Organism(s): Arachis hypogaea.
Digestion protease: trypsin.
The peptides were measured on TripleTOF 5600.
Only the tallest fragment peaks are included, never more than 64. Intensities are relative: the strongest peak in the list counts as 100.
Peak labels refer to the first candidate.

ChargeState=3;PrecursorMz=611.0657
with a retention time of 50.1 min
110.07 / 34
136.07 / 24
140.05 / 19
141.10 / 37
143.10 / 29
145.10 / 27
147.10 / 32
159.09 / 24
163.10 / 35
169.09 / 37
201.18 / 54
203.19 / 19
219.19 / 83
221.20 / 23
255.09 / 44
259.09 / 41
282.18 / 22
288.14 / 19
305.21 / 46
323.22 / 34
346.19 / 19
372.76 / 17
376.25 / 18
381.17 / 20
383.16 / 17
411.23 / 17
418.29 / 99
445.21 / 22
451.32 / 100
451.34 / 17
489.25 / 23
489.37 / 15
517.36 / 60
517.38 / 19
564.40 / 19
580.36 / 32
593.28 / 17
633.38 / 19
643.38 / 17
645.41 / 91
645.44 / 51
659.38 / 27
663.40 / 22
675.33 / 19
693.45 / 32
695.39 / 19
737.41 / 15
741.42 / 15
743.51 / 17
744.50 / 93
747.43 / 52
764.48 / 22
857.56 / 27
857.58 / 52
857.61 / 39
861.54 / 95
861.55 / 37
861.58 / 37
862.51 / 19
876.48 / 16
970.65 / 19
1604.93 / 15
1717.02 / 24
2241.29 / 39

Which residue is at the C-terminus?
K = lysine.

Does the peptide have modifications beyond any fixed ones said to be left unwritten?
Yes, modified as follows: an iTRAQ 8-plex tag on the N-terminus and an iTRAQ 8-plex tag on K11.

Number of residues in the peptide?
The peptide has 11 residues.

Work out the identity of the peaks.
int(IPA) 282.18, b1+ 418.29, y1+ 451.32, a2+ 489.37, b2+ 517.36, y2+ 580.36, b3+ 645.41, y3+ 693.45, b4+ 744.50, y4+ 764.48, b5+ 857.58, y5+ 861.54, b6+ 970.65

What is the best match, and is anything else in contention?
[iTRAQ8plex]-LVQVIIPALEK[iTRAQ8plex] - firm

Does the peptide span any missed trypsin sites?
None.

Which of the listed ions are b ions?
b1, b2, b3, b4, b5 and b6.

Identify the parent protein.
SEC7 domain-containing protein (Ahy_B04g071711, A0A444ZLF4), residues 10 to 20 (other genes whose proteins hold it: 1).

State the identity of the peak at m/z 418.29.
m/z 418.29 is due to b1+, that is, the first residue (L), charge 1+.